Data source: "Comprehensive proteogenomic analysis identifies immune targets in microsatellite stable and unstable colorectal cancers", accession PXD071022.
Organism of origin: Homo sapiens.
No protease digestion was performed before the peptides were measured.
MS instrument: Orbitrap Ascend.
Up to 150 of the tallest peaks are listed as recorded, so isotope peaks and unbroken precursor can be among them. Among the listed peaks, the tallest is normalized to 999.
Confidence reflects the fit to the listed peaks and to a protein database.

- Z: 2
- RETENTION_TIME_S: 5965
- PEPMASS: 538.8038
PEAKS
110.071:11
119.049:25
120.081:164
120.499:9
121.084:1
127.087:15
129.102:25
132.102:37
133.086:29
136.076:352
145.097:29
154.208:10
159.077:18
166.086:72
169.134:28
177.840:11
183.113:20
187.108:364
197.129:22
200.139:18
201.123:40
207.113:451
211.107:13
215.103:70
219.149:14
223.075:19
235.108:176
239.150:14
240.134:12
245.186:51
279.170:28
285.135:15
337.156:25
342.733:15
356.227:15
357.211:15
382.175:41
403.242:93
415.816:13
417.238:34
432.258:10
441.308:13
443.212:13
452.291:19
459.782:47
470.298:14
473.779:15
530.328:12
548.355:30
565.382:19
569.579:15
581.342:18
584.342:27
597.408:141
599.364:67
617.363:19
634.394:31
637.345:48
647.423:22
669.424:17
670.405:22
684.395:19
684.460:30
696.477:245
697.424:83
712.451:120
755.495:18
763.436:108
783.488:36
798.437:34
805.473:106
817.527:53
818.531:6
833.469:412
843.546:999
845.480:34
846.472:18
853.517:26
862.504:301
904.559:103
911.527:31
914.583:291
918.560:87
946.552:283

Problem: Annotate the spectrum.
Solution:
ion	m/z
immonium F	120.081
immonium F 13C	121.084
y(1)	166.086
a(2)	187.108
b(2)	215.103
y(2)	279.170
b(4)	443.212
y(5)-NH3	617.363
y(5)	634.394
b(6)	684.395
y(6)	763.436
b(7)	798.437
y(7)-NH3	845.480
y(7)	862.504
b(8)	911.527

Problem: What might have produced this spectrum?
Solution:
1. DVVEKLNLF - 99%
Probable second peptide in the scan: YAFVRPVIL [z=2] - y(1) 132.102, b(2) 235.108, y(2) 245.186, b(3) 382.175, y(4) 441.308, y(5) 597.408, b(5) 637.345, y(6) 696.477, b(7) 833.469, y(7) 843.546, y(8) 914.583, b(8) 946.552